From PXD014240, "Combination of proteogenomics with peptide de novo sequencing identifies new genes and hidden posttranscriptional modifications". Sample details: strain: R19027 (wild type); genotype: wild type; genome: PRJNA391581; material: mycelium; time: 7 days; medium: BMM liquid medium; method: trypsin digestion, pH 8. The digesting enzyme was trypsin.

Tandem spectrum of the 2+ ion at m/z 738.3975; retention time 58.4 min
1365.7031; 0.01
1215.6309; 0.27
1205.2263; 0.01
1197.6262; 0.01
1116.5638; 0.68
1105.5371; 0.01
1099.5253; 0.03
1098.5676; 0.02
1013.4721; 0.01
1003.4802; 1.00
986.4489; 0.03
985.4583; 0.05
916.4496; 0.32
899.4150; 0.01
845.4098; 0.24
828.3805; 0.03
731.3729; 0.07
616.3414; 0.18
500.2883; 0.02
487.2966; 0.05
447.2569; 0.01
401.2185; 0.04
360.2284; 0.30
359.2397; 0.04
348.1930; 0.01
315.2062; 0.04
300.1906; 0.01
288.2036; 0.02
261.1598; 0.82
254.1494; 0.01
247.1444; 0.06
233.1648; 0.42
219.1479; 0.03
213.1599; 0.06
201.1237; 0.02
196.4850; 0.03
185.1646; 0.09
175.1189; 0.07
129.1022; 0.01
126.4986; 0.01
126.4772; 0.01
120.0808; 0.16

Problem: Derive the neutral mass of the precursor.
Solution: (m/z − 1.00728) × 2 = 1474.780 Da.

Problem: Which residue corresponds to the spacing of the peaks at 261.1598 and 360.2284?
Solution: The two peaks differ by 99.0686; this matches valine (V), residue mass 99.0684.

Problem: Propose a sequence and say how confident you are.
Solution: LFVLSANDEQALR
Estimated confidence: very high
Close rivals: -

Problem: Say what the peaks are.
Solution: 120.0808 [Imm-F] | 175.1189 [y1] | 185.1646 [VL-CO internal] | 201.1237 [LS internal] | 213.1599 [VL internal] | 219.1479 [FV-CO internal] | 233.1648 [a2] | 247.1444 [FV internal] | 261.1598 [b2] | 288.2036 [y2] | 300.1906 [VLS internal] | 359.2397 [y3] | 360.2284 [b3] | 447.2569 [FVLS internal] | 487.2966 [y4] | 616.3414 [y5] | 731.3729 [y6] | 828.3805 [y7-NH3] | 845.4098 [y7] | 899.4150 [y8-NH3] | 916.4496 [y8] | 986.4489 [y9-NH3] | 1003.4802 [y9] | 1116.5638 [y10] | 1197.6262 [y11-H2O] | 1215.6309 [y11]

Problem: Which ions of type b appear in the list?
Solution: b2 and b3.

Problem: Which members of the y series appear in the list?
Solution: y1, y2, y3, y4, y5, y6, y7, y8, y9, y10 and y11.

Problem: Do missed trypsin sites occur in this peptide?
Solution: Zero.

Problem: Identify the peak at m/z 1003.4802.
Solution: m/z 1003.4802 represents y9, namely the last 9 residues (SANDEQALR), charge 1+.